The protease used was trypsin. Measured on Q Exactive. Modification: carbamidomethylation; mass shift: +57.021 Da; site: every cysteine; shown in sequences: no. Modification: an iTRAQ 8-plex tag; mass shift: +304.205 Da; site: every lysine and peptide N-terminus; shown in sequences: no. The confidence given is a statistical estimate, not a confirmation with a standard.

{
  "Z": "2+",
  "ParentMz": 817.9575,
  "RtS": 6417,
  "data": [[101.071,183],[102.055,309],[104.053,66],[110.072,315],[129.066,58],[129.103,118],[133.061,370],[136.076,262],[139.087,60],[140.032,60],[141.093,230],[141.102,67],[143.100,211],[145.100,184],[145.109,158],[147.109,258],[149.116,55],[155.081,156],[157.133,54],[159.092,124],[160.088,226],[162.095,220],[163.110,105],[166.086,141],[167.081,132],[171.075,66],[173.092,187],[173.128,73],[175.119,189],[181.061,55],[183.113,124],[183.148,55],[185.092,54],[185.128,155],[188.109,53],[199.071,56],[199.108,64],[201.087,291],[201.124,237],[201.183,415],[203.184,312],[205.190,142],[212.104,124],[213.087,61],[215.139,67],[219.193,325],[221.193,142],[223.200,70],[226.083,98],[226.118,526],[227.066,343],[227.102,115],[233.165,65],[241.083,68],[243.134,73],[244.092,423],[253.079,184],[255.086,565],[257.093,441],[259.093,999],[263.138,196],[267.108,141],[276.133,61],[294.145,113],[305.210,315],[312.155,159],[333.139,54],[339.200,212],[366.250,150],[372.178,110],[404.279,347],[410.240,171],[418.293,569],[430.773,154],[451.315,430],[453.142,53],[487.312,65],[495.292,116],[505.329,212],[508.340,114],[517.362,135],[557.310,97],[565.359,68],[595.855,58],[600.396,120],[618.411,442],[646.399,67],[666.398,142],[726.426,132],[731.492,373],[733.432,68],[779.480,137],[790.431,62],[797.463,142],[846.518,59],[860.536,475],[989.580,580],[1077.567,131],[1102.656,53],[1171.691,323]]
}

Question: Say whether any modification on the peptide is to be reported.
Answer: Negative.

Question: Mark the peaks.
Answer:
102.06	imm E
133.06	y_1
244.09	y_2-H2O
305.21	cleaved tag
333.14	y_3
372.18	int LEE
418.29	b_1
487.31	b_2-H2O
505.33	b_2
600.40	b_3-H2O
618.41	b_3
731.49	b_4
860.54	b_5
989.58	b_6
1102.66	b_7
1171.69	b_8-H2O

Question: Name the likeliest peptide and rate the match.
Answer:
#1 LSLLEELSLAEN	99%